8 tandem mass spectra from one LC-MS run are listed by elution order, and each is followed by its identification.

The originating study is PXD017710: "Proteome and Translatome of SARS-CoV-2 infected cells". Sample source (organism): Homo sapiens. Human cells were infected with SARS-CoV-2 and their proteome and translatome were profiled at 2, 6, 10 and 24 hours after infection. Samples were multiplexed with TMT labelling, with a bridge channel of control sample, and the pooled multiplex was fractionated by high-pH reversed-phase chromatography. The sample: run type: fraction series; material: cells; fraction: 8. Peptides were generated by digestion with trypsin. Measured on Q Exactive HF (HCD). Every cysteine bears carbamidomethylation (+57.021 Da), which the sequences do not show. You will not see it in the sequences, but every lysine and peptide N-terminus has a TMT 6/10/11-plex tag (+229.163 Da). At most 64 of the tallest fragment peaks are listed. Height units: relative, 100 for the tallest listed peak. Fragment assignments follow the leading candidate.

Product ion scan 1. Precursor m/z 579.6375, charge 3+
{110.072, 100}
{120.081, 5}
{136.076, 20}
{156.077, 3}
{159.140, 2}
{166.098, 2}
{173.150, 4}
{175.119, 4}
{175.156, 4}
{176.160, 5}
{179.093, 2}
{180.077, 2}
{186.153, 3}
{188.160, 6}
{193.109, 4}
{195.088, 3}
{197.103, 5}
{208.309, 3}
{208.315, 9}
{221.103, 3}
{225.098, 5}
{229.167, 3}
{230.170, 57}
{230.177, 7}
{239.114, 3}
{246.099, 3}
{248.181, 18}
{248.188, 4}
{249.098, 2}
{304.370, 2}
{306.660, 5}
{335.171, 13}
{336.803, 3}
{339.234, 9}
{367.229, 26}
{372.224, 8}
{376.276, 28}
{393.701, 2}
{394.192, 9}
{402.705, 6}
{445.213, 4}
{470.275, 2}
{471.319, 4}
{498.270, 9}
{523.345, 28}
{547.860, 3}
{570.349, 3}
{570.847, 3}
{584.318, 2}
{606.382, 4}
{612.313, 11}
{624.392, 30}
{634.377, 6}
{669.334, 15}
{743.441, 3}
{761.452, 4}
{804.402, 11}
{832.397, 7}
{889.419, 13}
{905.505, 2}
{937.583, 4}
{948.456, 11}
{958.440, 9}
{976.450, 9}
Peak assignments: 376.276 (y(1)), 523.345 (y(2)), 624.392 (y(3)), 761.452 (y(4)), 905.505 (y(6)), 367.229 (b(1)), 498.270 (b(2)), 612.313 (b(3)), 306.660 (b(3)++), 669.334 (b(4)), 335.171 (b(4)++), 832.397 (b(5)), 889.419 (b(6)), 445.213 (b(6)++), 976.450 (b(7)), 606.382 (y(3)-H2O), 743.441 (y(4)-H2O), 372.224 (y(4)-H2O++), 958.440 (b(7)-H2O), 339.234 (a(1)), 470.275 (a(2)), 584.318 (a(3)), 804.402 (a(5)), 948.456 (a(7)), 197.103 (SH-CO internal), 221.103 (HT-H2O internal), 225.098 (SH internal), 239.114 (HT internal), 110.072 (immonium H), 120.081 (immonium F), 136.076 (immonium Y), 230.170 (whole tag)
Candidates:
1. HMNGYGSHTFK (firm, 99%)
Precursor mass error: +2.1 ppm
Intensity explained: 77%
Bond coverage: 10 of 10
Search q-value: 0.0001
Precursor neutral mass: 1735.891 Da
Order taken from the database: none

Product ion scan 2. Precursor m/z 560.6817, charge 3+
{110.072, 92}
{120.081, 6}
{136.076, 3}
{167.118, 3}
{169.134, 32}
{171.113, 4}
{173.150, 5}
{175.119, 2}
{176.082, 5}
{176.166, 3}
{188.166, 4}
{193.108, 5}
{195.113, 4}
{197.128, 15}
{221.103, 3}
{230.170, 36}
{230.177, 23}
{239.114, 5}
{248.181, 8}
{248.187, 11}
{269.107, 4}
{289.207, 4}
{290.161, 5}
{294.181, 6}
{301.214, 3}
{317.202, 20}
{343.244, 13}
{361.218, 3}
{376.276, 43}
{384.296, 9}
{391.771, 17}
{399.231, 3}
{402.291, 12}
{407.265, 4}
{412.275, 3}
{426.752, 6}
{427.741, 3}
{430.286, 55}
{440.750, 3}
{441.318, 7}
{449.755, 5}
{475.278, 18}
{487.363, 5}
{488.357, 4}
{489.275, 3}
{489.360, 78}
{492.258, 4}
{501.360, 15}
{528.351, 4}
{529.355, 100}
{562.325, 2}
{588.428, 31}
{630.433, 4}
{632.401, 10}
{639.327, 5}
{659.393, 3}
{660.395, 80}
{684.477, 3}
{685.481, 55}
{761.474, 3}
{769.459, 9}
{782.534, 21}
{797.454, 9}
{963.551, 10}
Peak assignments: 376.276 (y(1)), 489.360 (y(2)), 588.428 (y(3)), 685.481 (y(4)), 343.244 (y(4)++), 782.534 (y(5)), 391.771 (y(5)++), 317.202 (b(1)), 430.286 (b(2)), 529.355 (b(3)), 660.395 (b(4)), 797.454 (b(5)), 399.231 (b(5)++), 449.755 (b(6)++), 412.275 (b(2)-H2O), 440.750 (b(6)-H2O++), 489.275 (b(7)-H2O++), 289.207 (a(1)), 402.291 (a(2)), 501.360 (a(3)), 632.401 (a(4)), 769.459 (a(5)), 167.118 (PP-CO internal), 169.134 (PV-CO internal), 195.113 (PP internal), 197.128 (PV internal), 221.103 (HT-H2O internal), 239.114 (HT internal), 269.107 (MH internal), 294.181 (PPV internal), 407.265 (PPVL internal), 110.072 (immonium H), 230.170 (whole tag)
Candidates:
1. SLVMHTPPVLK (firm, 99%)
Precursor mass error: +1.4 ppm
Intensity explained: 81%
Bond coverage: 10 of 10
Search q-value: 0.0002
Species: Homo sapiens
Precursor neutral mass: 1679.023 Da
Order taken from the database: none

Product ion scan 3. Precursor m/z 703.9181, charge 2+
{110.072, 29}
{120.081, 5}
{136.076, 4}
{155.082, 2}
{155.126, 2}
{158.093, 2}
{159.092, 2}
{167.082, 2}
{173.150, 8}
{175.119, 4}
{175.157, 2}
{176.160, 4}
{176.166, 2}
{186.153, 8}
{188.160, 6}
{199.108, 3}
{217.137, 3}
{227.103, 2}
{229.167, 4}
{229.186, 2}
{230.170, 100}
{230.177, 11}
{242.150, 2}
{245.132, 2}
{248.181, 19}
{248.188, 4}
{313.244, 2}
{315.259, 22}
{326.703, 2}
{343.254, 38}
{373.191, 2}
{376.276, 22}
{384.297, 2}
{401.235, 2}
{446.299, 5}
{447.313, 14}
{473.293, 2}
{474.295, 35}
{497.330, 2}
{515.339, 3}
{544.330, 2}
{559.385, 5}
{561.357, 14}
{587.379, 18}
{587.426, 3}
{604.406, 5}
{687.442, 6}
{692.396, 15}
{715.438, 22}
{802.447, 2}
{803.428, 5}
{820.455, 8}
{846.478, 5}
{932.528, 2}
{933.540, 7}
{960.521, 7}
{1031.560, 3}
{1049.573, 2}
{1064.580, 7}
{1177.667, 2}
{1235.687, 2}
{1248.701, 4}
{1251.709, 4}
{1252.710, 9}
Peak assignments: 376.276 (y(1)), 447.313 (y(2)), 561.357 (y(3)), 692.396 (y(4)), 820.455 (y(5)), 933.540 (y(6)), 1064.580 (y(7)), 343.254 (b(1)), 474.295 (b(2)), 587.379 (b(3)), 715.438 (b(4)), 846.478 (b(5)), 960.521 (b(6)), 1031.560 (b(7)), 544.330 (y(3)-NH3), 803.428 (y(5)-NH3), 315.259 (a(1)), 446.299 (a(2)), 559.385 (a(3)), 687.442 (a(4)), 932.528 (a(6)), 217.137 (ML-CO internal), 242.150 (LQ internal), 245.132 (ML internal), 373.191 (MLQ internal), 230.170 (whole tag)
Candidates:
1. LMLQMNAK (firm, 99%)
Precursor mass error: +1.8 ppm
Intensity explained: 69%
Bond coverage: 7 of 7
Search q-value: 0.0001
Species: Homo sapiens
Precursor neutral mass: 1405.822 Da
Order taken from the database: none

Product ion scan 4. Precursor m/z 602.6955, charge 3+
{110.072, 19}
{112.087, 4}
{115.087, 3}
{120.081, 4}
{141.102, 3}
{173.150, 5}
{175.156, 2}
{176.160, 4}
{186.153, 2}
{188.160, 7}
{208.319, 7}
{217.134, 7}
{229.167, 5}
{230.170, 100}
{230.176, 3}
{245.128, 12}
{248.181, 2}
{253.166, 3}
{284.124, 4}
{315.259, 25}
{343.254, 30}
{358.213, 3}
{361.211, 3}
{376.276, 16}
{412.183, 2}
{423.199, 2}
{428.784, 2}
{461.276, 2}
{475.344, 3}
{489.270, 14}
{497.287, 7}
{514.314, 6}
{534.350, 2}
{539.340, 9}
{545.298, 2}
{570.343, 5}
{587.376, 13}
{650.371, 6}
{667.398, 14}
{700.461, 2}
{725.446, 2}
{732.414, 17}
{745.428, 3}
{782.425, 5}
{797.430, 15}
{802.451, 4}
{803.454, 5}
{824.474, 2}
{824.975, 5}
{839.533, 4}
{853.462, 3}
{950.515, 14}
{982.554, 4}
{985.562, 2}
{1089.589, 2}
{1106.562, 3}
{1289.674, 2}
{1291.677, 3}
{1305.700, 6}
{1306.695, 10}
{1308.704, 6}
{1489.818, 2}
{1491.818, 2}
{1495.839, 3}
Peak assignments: 376.276 (y(1)), 539.340 (y(2)), 667.398 (y(3)), 782.425 (y(4)), 853.462 (y(5)), 950.515 (y(6)), 732.414 (y(10)++), 343.254 (b(1)), 587.376 (b(3)), 700.461 (b(4)), 428.784 (b(5)++), 570.343 (b(8)++), 650.371 (y(3)-NH3), 1089.589 (y(7)-NH3), 545.298 (y(7)-NH3++), 839.533 (b(5)-NH3), 315.259 (a(1)), 284.124 (PAD internal), 358.213 (PFI internal), 412.183 (PADQ internal), 514.314 (PFIR internal), 112.087 (immonium R-NH3), 120.081 (immonium F), 230.170 (whole tag)
Candidates:
1. IPFIRPADQYK (firm, 99%)
Precursor mass error: +2.3 ppm
Intensity explained: 60%
Bond coverage: 9 of 10
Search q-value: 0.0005
Species: Homo sapiens
Precursor neutral mass: 1805.065 Da
Order taken from the database: P2-F3

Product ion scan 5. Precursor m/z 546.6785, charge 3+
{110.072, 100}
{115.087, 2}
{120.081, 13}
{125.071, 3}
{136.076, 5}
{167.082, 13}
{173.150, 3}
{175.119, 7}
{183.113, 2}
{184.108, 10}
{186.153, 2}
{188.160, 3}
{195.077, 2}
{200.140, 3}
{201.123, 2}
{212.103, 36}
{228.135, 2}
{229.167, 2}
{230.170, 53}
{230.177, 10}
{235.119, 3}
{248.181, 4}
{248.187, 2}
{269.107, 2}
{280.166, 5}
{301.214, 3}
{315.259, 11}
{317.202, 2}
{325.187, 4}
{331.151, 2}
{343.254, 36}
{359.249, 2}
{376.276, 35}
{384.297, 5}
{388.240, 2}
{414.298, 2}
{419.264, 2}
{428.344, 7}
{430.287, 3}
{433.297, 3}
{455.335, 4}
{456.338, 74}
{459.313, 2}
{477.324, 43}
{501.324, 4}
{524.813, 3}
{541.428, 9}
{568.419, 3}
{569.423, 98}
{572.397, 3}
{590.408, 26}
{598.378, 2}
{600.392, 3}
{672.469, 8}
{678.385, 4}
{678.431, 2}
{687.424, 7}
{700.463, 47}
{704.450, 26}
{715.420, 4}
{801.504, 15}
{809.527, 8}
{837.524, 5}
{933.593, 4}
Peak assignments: 376.276 (y(1)), 477.324 (y(2)), 590.408 (y(3)), 704.450 (y(4)), 801.504 (y(5)), 343.254 (b(1)), 456.338 (b(2)), 569.423 (b(3)), 700.463 (b(4)), 837.524 (b(5)), 419.264 (b(5)++), 524.813 (b(7)++), 359.249 (y(1)-NH3), 459.313 (y(2)-H2O), 572.397 (y(3)-H2O), 687.424 (y(4)-NH3), 315.259 (a(1)), 428.344 (a(2)), 541.428 (a(3)), 672.469 (a(4)), 809.527 (a(5)), 184.108 (PN-CO internal), 200.140 (NL-CO internal), 212.103 (PN internal), 228.135 (NL internal), 235.119 (HP internal), 269.107 (MH internal), 325.187 (PNL internal), 110.072 (immonium H), 230.170 (whole tag)
Candidates:
1. LLLMHPNLTK (firm, 99%)
Precursor mass error: +2.0 ppm
Intensity explained: 84%
Bond coverage: 9 of 9
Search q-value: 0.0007
Species: Homo sapiens
Precursor neutral mass: 1637.014 Da
Order taken from the database: none

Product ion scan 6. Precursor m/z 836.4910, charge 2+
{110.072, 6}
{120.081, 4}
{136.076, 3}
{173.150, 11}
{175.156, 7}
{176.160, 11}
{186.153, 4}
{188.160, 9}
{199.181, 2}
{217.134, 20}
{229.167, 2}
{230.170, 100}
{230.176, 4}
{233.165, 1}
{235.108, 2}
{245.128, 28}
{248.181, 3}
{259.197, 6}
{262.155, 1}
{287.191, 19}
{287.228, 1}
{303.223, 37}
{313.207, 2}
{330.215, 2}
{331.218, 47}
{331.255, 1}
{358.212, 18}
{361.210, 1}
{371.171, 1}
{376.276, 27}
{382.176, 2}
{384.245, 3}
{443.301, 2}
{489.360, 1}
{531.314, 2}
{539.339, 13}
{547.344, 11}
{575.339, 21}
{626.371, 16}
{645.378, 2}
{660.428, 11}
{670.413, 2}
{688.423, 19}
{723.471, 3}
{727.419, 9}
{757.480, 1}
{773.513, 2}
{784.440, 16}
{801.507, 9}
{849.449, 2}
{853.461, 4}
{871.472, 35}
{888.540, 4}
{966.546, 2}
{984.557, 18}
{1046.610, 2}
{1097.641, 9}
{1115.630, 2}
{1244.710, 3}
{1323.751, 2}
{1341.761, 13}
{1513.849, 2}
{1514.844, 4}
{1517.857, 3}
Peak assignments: 376.276 (y(1)), 539.339 (y(2)), 626.371 (y(3)), 727.419 (y(4)), 784.440 (y(5)), 871.472 (y(6)), 984.557 (y(7)), 1097.641 (y(8)), 1244.710 (y(9)), 1341.761 (y(10)), 331.218 (b(1)), 575.339 (b(3)), 688.423 (b(4)), 801.507 (b(5)), 888.540 (b(6)), 1046.610 (b(8)), 853.461 (y(6)-H2O), 966.546 (y(7)-H2O), 1323.751 (y(10)-H2O), 670.413 (b(4)-H2O), 1115.630 (b(9)-H2O), 303.223 (a(1)), 547.344 (a(3)), 660.428 (a(4)), 773.513 (a(5)), 217.134 (PF-CO internal), 245.128 (PF internal), 358.212 (PFL internal), 120.081 (immonium F), 136.076 (immonium Y), 230.170 (whole tag)
Candidates:
1. TPFLLSGTSYK (firm, 99%)
Precursor mass error: +1.5 ppm
Intensity explained: 80%
Bond coverage: 10 of 10
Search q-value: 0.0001
Species: Homo sapiens
Precursor neutral mass: 1670.967 Da
Order taken from the database: none

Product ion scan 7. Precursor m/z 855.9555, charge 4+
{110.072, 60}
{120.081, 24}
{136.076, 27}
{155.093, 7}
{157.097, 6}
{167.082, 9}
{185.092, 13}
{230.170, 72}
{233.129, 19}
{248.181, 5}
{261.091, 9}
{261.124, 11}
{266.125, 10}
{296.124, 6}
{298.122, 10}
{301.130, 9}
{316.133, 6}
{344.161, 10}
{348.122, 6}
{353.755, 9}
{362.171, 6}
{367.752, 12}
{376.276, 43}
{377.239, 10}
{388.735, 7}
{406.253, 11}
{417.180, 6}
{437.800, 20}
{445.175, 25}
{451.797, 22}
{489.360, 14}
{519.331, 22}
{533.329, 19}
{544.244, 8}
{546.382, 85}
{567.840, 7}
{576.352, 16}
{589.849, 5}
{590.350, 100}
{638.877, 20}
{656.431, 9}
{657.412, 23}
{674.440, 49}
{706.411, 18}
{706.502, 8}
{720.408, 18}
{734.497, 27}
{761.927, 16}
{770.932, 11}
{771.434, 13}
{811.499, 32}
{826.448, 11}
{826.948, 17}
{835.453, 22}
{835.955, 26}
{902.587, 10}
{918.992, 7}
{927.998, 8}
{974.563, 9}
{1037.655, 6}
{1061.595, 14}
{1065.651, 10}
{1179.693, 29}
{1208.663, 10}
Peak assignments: 376.276 (y(1)), 489.360 (y(2)), 546.382 (y(3)), 674.440 (y(4)), 811.499 (y(5)), 406.253 (y(5)++), 974.563 (y(6)), 1061.595 (y(7)), 1208.663 (y(8)), 377.239 (b(1)), 734.497 (b(2)), 367.752 (b(2)++), 902.587 (b(4)), 451.797 (b(4)++), 1065.651 (b(5)), 533.329 (b(5)++), 1179.693 (b(6)), 590.350 (b(6)++), 638.877 (b(7)++), 720.408 (b(8)++), 770.932 (b(9)++), 835.453 (b(10)++), 656.431 (y(4)-H2O), 657.412 (y(4)-NH3), 761.927 (b(9)-H2O++), 826.448 (b(10)-H2O++), 826.948 (b(10)-NH3++), 706.502 (a(2)), 1037.655 (a(5)), 157.097 (PS-CO internal), 167.082 (PS-H2O internal), 185.092 (PS internal), 233.129 (PY-CO internal), 261.091 (ME internal), 261.124 (PY internal), 266.125 (HQ internal), 298.122 (PSM-H2O internal), 301.130 (YH internal), 316.133 (PSM internal), 344.161 (PYT-H2O internal), 348.122 (SME internal), 362.171 (PYT internal), 445.175 (EPSM internal), 544.244 (PSMEV internal), 110.072 (immonium H), 120.081 (immonium F), 136.076 (immonium Y), 230.170 (whole tag), 771.434 (b(9)++ 13C), 835.955 (b(10)++ 13C)
Candidates:
1. FKPAYNPYTEPSMEVFSYHQGLK (firm, 99%)
Precursor mass error: +2.8 ppm
Intensity explained: 88%
Bond coverage: 17 of 22
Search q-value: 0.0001
Species: Homo sapiens
Precursor neutral mass: 3419.793 Da
Order taken from the database: P3-A4, P11-V15

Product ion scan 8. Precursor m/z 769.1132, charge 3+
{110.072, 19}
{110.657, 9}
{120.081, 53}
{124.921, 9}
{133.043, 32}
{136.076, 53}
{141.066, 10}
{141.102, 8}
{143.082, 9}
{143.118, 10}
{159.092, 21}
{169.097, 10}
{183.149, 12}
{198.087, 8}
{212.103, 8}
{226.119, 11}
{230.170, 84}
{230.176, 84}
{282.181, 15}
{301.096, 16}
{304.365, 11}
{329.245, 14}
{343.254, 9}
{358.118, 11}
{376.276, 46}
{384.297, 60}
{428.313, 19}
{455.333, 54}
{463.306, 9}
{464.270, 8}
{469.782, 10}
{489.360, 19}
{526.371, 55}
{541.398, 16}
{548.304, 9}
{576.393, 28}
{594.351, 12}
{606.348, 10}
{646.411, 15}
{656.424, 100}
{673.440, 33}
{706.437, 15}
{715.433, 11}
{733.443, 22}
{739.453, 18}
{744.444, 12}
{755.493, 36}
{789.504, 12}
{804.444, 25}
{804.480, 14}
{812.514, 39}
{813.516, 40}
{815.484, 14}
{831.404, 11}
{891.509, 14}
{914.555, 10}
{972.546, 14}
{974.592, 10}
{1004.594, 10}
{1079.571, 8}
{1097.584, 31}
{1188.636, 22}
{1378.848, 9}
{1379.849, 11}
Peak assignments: 376.276 (y(1)), 489.360 (y(2)), 576.393 (y(3)), 739.453 (y(4)), 343.254 (b(1)), 646.411 (b(4)), 733.443 (b(5)), 1097.584 (b(9)), 715.433 (b(5)-H2O), 1079.571 (b(9)-H2O), 120.081 (immonium F), 136.076 (immonium Y), 230.170 (whole tag)
Candidates:
1. IGVFSYGSGLAATLYSLK (good, 90%)
Precursor mass error: +1.8 ppm
Intensity explained: 28%
Bond coverage: 8 of 17
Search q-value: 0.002
Species: Homo sapiens
Precursor neutral mass: 2304.318 Da
Order taken from the database: G2-F4, Y6-G9, L10-L14